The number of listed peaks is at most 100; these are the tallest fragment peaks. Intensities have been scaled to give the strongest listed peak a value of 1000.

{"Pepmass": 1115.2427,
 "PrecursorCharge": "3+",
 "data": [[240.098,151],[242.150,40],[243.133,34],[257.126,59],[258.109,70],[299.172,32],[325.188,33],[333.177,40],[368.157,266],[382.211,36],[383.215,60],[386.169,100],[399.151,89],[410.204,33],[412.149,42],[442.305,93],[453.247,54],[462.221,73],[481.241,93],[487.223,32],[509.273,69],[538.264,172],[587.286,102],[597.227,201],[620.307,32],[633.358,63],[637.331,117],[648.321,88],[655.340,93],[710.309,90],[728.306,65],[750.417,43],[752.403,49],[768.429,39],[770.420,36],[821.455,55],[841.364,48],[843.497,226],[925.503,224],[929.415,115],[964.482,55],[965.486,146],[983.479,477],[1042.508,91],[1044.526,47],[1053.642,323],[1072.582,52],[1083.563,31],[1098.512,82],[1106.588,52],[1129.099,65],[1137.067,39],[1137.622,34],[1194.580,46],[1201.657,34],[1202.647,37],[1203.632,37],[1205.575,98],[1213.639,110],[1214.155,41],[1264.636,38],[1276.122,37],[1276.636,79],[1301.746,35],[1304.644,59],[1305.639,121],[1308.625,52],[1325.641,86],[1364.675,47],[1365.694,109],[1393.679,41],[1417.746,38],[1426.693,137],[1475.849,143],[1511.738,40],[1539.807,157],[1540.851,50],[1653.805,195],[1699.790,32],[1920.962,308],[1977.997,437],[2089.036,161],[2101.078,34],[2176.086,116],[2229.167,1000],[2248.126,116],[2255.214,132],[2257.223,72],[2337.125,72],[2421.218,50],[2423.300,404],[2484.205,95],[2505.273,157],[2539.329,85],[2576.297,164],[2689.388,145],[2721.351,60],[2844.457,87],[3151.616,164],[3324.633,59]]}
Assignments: b_23-NH3 2229.167, y_9 983.479, y_19 1977.997, y_18 1920.962, b_3-H2O 368.157, y_15 1653.805, b_5-H2O 538.264, y_26 2576.297, y_20-NH3 2089.036, y_25 2505.273, b_2-H2O 240.098, y_9-H2O 965.486, y_27 2689.388, y_13 1426.693, b_6-H2O 637.331, y_22 2248.126, b_3 386.169, b_6 655.340, b_4-H2O 481.241, y_6 648.321, y_12 1325.641, y_10 1098.512, y_4 462.221, b_2 258.109, internal QQ 257.126, b_8-H2O 821.455, y_12-NH3 1308.625, y_20-H2O++ 1044.526, b_7-H2O 750.417, internal QL 242.150, y_3 333.177, b_7 768.429, internal PGIN 382.211, internal GPGI 325.188, internal QLG 299.172
Call: EQQLGVLAGTVAAQGPGINLTINDPTHSVEADK - firm, 99%
Formula: C143H235N41O51; Theoretical neutral mass: 3342.7056 Da; Error: +0.2 ppm; Explained intensity: 50%; Bond coverage: 16 of 32; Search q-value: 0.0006; From protein: DUF881 domain-containing protein (SRIMR7_35855, A0ABY3ZDS9); Protein positions: 179-211; Protein's organism: Streptomyces rimosus; Observed mass: 3342.706 Da; Order taken from the database: E1-Q2, L4-V6, G9-V11, A12-Q14, P16-I18, N19-L20, I22-N23, P25-H27, S28-V29, A31-K33

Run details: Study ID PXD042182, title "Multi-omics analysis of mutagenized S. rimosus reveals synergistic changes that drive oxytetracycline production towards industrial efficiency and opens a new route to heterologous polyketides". The biological source of the sample is Streptomyces rimosus subsp. rimosus. Sample details: material: cells. Protein digestion was performed with trypsin. Note that the instrument was Q Exactive HF. Fragment peaks have been charge-reduced to 1+ wherever their charge could be determined.